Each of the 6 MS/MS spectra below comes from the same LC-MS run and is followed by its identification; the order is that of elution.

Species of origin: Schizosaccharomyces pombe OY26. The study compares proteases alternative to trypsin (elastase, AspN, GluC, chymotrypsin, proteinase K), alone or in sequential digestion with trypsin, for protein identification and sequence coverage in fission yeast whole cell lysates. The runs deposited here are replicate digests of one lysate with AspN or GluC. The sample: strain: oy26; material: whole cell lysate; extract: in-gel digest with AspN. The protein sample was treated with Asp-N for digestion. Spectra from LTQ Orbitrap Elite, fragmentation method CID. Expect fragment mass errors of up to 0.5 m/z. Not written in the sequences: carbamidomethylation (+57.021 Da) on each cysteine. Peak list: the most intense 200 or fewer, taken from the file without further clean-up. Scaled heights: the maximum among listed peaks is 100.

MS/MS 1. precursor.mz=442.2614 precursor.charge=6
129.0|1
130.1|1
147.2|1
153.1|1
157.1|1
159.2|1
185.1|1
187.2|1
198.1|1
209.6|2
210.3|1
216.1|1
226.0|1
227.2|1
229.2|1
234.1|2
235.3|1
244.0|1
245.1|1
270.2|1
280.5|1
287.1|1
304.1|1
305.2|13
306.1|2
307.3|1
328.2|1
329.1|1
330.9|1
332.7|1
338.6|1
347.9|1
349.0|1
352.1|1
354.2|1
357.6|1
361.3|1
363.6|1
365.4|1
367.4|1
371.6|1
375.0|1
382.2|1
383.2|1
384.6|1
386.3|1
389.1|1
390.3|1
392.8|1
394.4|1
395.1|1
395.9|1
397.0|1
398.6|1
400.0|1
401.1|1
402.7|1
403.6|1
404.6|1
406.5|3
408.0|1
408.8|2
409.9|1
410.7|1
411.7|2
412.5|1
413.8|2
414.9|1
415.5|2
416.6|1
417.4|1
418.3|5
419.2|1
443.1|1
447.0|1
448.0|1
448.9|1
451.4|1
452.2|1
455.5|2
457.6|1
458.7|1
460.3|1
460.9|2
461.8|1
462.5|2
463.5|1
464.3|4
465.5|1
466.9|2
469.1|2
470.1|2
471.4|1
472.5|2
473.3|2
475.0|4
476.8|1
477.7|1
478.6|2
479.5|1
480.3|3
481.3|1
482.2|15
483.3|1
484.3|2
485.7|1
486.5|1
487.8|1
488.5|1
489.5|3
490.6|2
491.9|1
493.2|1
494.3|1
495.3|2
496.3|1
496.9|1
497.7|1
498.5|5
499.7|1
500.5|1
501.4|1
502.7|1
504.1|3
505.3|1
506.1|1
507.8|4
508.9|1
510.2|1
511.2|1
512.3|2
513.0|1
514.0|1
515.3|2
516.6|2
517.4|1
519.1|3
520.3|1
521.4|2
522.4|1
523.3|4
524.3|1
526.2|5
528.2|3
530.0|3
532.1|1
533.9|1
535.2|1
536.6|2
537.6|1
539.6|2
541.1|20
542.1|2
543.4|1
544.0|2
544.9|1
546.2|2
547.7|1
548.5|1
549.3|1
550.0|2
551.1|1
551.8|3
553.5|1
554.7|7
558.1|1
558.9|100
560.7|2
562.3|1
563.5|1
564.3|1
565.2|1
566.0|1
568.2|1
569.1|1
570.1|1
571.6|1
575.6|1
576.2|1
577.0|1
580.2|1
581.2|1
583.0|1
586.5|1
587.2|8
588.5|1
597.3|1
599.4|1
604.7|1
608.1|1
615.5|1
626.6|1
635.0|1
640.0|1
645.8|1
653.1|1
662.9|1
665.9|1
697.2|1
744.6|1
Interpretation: DQVLSRRLHGKAAEKKTGLAAIASK
Probability: 90%
Not ruled out: none in contention
Error: +0.1 ppm; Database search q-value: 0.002; Taxon: Schizosaccharomyces pombe
Matched peaks: 305.2 y3; 418.3 y4; 419.2 y4 13C; 489.5 y5

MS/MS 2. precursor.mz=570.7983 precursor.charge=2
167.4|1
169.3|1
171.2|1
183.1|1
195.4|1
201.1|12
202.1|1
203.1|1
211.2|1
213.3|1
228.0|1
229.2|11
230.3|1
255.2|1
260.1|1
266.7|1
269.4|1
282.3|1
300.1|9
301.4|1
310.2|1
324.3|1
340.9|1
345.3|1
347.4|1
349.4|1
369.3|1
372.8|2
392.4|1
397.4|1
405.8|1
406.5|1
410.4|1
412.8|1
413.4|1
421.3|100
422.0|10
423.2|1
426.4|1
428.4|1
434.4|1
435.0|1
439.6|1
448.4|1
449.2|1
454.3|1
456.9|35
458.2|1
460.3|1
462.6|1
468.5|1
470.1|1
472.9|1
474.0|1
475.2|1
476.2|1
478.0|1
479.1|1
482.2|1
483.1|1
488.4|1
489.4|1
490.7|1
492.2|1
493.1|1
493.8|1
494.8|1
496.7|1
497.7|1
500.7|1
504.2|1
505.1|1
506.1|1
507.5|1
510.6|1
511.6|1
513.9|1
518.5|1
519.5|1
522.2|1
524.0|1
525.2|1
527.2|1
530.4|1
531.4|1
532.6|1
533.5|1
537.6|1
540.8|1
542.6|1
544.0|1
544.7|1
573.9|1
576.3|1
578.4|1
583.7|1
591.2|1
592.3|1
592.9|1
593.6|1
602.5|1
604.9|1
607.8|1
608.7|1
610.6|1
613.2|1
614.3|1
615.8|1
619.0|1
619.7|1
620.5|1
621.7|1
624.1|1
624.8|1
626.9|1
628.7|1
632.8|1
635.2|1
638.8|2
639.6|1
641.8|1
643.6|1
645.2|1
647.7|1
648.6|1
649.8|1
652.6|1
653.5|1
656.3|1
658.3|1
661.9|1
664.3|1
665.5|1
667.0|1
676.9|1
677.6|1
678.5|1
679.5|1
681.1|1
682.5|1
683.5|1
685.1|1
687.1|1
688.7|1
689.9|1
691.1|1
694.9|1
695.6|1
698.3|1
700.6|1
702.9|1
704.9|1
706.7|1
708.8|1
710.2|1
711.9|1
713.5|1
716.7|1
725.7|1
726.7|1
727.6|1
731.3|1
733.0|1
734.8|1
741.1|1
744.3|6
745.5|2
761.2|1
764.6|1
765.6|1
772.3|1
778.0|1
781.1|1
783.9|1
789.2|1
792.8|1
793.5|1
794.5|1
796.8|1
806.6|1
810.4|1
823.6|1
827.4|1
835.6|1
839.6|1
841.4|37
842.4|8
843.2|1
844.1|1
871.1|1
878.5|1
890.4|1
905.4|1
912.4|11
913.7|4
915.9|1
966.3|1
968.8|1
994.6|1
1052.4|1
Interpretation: DIAPPNGESLK
Probability: 90%
Not ruled out: none in contention
Error: -0.2 ppm; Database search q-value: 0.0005; Taxon: Schizosaccharomyces pombe
Matched peaks: 201.1 a2; 229.2 b2; 300.1 b3; 421.3 y8(2+); 456.9 y9(2+); 744.3 y7; 841.4 y8; 842.4 y8 13C; 912.4 y9

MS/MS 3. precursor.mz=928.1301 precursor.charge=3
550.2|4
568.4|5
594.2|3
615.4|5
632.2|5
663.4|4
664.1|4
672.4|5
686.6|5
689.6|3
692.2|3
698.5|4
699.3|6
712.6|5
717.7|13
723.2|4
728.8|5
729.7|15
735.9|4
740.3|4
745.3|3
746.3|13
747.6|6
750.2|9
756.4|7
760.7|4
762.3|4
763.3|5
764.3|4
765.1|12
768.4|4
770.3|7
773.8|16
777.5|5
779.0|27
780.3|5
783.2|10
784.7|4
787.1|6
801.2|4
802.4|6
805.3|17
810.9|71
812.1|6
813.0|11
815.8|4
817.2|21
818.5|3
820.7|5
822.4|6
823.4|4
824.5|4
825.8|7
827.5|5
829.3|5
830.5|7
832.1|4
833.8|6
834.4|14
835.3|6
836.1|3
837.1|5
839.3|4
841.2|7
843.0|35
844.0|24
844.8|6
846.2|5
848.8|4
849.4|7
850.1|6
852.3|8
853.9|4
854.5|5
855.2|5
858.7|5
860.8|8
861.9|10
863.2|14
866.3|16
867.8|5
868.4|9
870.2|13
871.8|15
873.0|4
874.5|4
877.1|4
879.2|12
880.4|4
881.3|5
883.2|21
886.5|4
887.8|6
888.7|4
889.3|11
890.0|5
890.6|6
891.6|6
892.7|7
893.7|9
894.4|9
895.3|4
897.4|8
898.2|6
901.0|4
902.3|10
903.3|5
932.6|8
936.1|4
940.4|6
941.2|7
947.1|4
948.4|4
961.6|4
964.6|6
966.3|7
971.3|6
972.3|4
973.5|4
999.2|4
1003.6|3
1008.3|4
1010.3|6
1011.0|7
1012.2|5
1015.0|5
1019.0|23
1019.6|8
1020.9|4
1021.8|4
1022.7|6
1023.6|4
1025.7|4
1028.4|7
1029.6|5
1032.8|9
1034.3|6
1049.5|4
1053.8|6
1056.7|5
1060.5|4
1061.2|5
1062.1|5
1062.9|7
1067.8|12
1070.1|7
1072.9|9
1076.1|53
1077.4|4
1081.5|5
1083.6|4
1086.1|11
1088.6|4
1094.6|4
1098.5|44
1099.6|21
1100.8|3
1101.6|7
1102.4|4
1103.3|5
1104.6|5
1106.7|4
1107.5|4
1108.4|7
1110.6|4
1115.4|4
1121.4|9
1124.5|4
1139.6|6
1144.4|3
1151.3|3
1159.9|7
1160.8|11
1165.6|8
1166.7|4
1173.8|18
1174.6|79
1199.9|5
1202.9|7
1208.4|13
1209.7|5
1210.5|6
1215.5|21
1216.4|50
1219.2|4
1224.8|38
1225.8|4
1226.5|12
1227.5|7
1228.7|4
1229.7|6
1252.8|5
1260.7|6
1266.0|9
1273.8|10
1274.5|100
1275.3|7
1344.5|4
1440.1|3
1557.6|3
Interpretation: DKAREVLCQENNVQPVRNPVTVCG
Probability: 99%
Not ruled out: none in contention
Error: +1.2 ppm; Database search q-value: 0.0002; Taxon: Schizosaccharomyces pombe
Matched peaks: 729.7 b12(2+); 746.3 y7; 750.2 b19(3+); 779.0 b13(2+); 783.2 b20(3+); 843.0 b14(2+); 902.3 y8; 903.3 y8 13C; 1019.0 b17(2+); 1076.1 b18(2+); 1098.5 y10; 1099.6 y10 13C; 1224.8 b21(2+); 1226.5 y11; 1227.5 y11 13C; 1229.7 b10; 1274.5 b22(2+)

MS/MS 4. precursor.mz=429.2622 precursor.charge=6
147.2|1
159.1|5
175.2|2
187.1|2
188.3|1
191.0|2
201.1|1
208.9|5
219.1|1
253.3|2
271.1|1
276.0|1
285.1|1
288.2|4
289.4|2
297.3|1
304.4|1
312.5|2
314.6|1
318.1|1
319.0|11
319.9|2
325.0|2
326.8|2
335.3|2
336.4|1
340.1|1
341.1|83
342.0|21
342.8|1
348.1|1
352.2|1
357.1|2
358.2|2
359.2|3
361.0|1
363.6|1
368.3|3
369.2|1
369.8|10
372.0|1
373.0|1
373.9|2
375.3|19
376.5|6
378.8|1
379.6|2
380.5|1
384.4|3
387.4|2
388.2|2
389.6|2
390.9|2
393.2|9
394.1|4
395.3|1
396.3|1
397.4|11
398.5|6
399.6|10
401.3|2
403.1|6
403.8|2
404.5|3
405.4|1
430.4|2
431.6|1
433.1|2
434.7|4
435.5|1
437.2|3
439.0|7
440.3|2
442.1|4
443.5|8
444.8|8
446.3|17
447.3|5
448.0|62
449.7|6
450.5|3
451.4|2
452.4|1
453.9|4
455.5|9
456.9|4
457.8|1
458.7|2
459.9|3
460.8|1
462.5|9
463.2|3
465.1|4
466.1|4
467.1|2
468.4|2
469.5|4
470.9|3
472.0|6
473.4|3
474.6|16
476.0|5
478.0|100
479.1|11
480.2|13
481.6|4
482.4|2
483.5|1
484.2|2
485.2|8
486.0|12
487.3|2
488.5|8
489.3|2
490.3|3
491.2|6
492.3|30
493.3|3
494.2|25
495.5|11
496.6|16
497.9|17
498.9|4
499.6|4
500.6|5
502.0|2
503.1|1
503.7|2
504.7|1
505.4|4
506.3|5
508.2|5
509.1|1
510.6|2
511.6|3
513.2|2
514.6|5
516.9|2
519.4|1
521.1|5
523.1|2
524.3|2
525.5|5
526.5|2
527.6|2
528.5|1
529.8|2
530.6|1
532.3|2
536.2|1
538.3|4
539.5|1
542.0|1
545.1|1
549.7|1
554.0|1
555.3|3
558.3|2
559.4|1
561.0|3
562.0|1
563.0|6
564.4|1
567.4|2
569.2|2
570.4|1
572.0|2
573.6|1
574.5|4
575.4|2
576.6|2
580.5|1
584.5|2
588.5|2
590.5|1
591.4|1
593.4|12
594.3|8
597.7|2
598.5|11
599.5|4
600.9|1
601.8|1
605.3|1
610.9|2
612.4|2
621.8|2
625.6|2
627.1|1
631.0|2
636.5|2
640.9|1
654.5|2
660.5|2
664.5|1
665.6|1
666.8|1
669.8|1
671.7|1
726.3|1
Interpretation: DALRKAELRLKRTVQKAFASLR
Probability: 90%
Not ruled out: none in contention
Error: +0.1 ppm; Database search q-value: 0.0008; Taxon: Schizosaccharomyces pombe
Matched peaks: 175.2 y1; 288.2 y2; 375.3 y3; 376.5 y3 13C; 446.3 y4; 447.3 y4 13C; 593.4 y5

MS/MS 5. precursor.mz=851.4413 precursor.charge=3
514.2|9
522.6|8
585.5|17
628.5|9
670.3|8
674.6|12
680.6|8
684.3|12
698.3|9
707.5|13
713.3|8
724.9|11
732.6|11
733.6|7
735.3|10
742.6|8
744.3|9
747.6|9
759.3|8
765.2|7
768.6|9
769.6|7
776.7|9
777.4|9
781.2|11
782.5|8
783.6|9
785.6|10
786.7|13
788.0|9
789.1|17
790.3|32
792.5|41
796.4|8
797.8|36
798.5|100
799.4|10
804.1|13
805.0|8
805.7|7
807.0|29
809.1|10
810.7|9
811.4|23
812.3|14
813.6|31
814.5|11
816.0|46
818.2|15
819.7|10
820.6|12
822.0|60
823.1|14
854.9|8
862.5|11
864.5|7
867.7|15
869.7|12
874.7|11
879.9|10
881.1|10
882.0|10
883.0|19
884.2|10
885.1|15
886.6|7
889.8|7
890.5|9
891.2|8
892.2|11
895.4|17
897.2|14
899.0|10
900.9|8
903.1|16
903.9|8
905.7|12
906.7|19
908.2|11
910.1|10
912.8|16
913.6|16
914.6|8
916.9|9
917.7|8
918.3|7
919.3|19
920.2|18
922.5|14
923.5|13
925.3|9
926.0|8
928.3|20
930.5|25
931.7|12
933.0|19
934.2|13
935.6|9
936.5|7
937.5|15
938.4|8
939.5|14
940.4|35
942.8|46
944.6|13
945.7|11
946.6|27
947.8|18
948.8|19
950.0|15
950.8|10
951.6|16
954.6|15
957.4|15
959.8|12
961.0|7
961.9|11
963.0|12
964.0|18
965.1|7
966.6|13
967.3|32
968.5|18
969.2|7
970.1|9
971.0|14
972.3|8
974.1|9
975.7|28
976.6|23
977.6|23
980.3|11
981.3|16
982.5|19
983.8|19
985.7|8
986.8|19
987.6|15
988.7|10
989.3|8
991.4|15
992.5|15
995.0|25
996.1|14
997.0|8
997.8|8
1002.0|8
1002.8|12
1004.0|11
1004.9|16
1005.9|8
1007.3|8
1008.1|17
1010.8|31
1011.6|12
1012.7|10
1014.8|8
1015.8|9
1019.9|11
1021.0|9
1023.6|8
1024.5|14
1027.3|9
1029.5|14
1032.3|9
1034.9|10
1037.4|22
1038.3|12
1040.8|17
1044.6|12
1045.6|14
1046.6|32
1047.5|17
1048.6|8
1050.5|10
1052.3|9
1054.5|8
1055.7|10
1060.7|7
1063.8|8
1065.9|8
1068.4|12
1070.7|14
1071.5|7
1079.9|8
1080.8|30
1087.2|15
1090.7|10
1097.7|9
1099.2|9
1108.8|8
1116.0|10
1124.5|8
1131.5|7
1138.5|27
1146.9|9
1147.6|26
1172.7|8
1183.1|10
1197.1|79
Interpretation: DSAQLIQLVENRNNPSVAAASNVAA
Probability: 90%
Not ruled out: none in contention
Error: +1.2 ppm; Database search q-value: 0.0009; Taxon: Schizosaccharomyces pombe
Matched peaks: 798.5 b14(2+); 940.4 b17(2+); 957.4 y11; 1010.8 b19(2+) or y20-H2O(2+); 1046.6 b20(2+); 1197.1 b23(2+)

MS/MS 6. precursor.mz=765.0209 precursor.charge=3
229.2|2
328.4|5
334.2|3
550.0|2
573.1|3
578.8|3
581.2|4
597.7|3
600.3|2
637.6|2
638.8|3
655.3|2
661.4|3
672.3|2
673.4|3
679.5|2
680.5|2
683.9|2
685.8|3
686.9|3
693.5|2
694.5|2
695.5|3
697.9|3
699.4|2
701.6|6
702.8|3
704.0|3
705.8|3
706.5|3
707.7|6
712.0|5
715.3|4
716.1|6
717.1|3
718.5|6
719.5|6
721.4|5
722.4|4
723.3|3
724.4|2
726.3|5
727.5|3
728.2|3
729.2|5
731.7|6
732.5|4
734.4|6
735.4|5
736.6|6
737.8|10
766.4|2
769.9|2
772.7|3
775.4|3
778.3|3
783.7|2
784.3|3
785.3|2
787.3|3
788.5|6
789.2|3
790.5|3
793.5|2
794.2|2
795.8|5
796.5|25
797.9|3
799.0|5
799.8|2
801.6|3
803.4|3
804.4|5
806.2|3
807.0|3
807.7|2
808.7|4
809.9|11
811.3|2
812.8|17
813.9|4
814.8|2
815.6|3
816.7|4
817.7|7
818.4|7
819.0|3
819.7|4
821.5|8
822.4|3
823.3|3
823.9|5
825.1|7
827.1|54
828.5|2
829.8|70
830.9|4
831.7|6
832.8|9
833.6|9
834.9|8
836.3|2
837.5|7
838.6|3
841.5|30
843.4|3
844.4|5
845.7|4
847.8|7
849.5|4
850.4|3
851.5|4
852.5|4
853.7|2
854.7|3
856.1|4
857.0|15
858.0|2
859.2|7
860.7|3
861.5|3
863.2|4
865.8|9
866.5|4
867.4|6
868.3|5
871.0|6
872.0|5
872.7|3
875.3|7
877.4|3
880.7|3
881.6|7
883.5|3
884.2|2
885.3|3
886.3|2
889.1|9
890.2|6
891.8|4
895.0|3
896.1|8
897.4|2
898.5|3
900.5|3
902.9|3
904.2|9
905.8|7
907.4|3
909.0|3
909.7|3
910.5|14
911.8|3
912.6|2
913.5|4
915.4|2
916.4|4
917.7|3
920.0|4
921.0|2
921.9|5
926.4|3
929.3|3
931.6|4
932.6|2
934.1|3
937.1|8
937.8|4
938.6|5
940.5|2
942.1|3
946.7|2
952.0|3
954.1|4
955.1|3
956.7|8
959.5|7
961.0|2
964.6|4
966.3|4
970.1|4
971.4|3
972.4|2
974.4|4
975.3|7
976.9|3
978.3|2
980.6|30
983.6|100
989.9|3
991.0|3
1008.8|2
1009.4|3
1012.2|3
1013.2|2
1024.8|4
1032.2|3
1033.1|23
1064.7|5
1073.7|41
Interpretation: DLVPFHPNEVLQWHCSWE
Probability: 99%
Not ruled out: none in contention
Error: -0.6 ppm; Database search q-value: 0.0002; Taxon: Schizosaccharomyces pombe
Matched peaks: 857.0 b14(2+); 904.2 y6; 980.6 b16(2+); 983.6 y15(2+); 1033.1 y16(2+); 1073.7 b17(2+)